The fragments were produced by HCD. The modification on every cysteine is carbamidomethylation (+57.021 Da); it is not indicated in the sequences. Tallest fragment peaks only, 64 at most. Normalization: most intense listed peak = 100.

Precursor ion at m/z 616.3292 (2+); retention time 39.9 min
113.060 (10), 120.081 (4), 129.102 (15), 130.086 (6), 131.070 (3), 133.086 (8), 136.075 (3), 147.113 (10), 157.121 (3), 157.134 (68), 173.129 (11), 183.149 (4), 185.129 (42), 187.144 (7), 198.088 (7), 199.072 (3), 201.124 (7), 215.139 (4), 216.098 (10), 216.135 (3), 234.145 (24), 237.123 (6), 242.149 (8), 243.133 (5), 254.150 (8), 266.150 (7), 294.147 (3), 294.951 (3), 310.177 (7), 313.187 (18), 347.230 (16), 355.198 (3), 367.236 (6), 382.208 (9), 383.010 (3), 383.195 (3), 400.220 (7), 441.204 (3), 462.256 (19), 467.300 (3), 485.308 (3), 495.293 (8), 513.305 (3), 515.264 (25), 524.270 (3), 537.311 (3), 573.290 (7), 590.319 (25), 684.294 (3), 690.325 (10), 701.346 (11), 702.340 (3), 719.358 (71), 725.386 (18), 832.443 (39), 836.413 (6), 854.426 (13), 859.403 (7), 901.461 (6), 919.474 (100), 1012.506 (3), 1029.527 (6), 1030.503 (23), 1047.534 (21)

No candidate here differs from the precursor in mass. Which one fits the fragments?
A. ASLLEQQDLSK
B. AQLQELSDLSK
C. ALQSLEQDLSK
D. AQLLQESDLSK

It is C, ALQSLEQDLSK. How many b and y ions match? 5 for A, 6 for B, 14 for C and 6 for D.

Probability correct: 0.99
Labelled peaks:
* 129.102 = y1-H2O
* 130.086 = y1-NH3
* 147.113 = y1
* 157.134 = a2
* 173.129 = internal-SL-CO
* 185.129 = b2
* 198.088 = internal-QS-H2O
* 201.124 = internal-SL
* 215.139 = internal-LE-CO
* 216.098 = internal-QS
* 216.135 = y2-H2O
* 234.145 = y2
* 242.149 = internal-LQ
* 243.133 = internal-LE
* 313.187 = b3
* 347.230 = y3
* 382.208 = b4-H2O
* 383.195 = b4-NH3
* 400.220 = b4
* 462.256 = y4
* 485.308 = a5
* 495.293 = b5-H2O
* 513.305 = b5
* 515.264 = y9-H2O(2+)
* 524.270 = y9(2+)
* 573.290 = y5-NH3
* 590.319 = y5
* 701.346 = y6-H2O
* 719.358 = y6
* 832.443 = y7
* 901.461 = y8-H2O
* 919.474 = y8
* 1029.527 = y9-H2O
* 1030.503 = y9-NH3
* 1047.534 = y9